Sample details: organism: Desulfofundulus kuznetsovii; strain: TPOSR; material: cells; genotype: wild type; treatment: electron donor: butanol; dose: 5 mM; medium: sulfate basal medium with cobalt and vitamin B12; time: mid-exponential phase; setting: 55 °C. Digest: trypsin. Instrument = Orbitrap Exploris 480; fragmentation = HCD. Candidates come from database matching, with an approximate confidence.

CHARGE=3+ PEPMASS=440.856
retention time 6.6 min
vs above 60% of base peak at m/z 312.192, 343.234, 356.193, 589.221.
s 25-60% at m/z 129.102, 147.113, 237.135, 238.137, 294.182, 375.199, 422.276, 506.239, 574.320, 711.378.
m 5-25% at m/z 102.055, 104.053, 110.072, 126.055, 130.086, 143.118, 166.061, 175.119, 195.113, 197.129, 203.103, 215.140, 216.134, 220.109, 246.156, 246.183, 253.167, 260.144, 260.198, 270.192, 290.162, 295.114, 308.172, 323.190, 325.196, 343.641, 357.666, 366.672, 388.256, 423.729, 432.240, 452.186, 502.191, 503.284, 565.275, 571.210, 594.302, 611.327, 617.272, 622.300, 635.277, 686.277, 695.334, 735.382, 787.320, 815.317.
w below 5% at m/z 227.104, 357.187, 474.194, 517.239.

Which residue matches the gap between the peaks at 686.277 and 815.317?
Observed difference: 129.040. Matching residue: glutamate (E). Residue mass: 129.043.

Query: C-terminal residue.
The residue is arginine (R).

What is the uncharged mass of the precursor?
First m/z − 1.00728, then × 3: 1319.546 Da.

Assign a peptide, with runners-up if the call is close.
SDRDDPEMEAR
Confidence in the match: 99%
Not ruled out: none found

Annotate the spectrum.
175.119 is y1; 246.156 is y2; 375.199 is y3; 506.239 is y4; 635.277 is y5; 366.672 is y6++; 474.194 is b4; 589.221 is b5; 295.114 is b5++; 686.277 is b6; 343.641 is b6++; 815.317 is b7; 357.187 is y3-H2O; 357.666 is y6-H2O++; 571.210 is b5-H2O; 787.320 is a7; 502.191 is int DRDD; 102.055 is E immonium; 104.053 is M immonium

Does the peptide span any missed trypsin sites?
The missed-cleavage count is 1, with no cut after R3.